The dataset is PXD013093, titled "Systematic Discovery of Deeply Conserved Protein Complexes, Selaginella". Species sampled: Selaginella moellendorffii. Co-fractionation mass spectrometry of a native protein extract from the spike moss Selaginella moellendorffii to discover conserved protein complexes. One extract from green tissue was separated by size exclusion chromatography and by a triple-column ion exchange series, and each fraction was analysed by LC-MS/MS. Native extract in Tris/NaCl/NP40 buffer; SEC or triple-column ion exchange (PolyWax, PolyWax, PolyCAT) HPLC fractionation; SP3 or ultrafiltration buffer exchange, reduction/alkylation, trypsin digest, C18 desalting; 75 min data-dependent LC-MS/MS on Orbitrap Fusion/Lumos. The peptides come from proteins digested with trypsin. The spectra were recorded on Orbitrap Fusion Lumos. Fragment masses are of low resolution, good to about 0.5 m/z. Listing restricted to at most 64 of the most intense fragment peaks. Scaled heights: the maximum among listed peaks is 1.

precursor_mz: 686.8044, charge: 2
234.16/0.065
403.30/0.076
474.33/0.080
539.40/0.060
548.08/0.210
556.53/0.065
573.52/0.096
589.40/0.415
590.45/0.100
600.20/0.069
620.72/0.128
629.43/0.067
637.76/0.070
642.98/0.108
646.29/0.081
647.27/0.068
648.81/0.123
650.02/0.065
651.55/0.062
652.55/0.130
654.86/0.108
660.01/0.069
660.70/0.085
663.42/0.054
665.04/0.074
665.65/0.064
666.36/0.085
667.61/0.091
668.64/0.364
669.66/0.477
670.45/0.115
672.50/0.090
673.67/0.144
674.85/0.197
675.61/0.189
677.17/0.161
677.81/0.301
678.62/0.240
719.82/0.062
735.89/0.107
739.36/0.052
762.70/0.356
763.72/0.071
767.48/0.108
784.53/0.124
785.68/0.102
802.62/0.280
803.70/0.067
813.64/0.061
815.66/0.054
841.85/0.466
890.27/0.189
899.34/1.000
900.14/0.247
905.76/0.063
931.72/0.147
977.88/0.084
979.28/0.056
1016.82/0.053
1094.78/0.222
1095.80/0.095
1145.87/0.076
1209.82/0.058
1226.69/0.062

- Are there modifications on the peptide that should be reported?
  None to report.

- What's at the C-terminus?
  Lysine, K.

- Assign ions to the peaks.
  403.30 y4; 474.33 y5 +A; 589.40 y6 +D; 802.62 y8 +NV; 931.72 y9 +E; 1094.78 y10 +Y; 548.08 y10++; 784.53 b6; 899.34 b7 +D; 1226.69 b11; 667.61 b5-H2O; 767.48 b6-NH3; 677.81 parent-H2O++; 590.45 y6 M+1; 803.70 y8 M+1; 1095.80 y10 M+1

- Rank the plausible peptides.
  YDYENVDANAAK (99%)

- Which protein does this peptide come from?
  phosphoglucomutase (alpha-D-glucose-1,6-bisphosphate-dependent) (SELMODRAFT_270074, D8TDK3), residues 451 to 462 (other genes whose proteins hold it: 1).

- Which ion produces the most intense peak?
  The ion observed at m/z 899.34 is b7. It represents the first 7 residues (YDYENVD), charge 1+.